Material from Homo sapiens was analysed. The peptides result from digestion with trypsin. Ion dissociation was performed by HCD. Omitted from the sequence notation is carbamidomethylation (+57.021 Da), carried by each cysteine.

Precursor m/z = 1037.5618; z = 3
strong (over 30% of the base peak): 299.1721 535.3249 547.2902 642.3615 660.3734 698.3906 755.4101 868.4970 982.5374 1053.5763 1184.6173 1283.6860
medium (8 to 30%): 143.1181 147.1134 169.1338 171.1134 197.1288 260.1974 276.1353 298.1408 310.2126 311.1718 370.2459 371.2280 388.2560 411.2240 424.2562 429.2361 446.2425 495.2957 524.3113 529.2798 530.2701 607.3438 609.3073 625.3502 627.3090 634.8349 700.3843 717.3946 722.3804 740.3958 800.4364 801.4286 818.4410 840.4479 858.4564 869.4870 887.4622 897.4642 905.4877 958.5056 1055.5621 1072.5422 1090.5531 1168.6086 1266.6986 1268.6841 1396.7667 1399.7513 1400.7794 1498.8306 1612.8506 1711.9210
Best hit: GLQFTLGTSANPVIVDTIVMANLGYFQLK [99%]
Mods: none; Monoisotopic mass: 3109.6522 Da; Explained intensity: 80%; Bond coverage: 22 of 28; Protein: UDP-glucose:glycoprotein glucosyltransferase 1 (UGGT1, Q9NYU2); Protein positions: 1129-1157; Order not fixed by the main ion series: G1-L2, S9-N11, P12-I14, D16-T17
Marked peaks:
1283.6860: y11
755.4101: y6
1053.5763: y9
1184.6173: y10
982.5374: y8
535.3249: y4
642.3615: b6-H2O
660.3734: b6
299.1721: b3
698.3906: y5
868.4970: y7
547.2902: b5
260.1974: y2
276.1353: internal QF
388.2560: y3
529.2798: b5-H2O
818.4410: b8
800.4364: b8-H2O
1090.5531: b11
147.1134: y1
1396.7667: y12
524.3113: internal PVIVD
958.5056: b10-H2O
1711.9210: y15
371.2280: y3-NH3
446.2425: b4
717.3946: b7
370.2459: y3-H2O
887.4622: b9-H2O
429.2361: internal IVDT
197.1288: internal PV
1072.5422: b11-H2O
171.1134: b2
310.2126: internal PVI
1612.8506: y14
1399.7513: b14
169.1338: internal PV-CO
424.2562: internal NPVI
143.1181: a2
311.1718: internal NPV
1498.8306: b15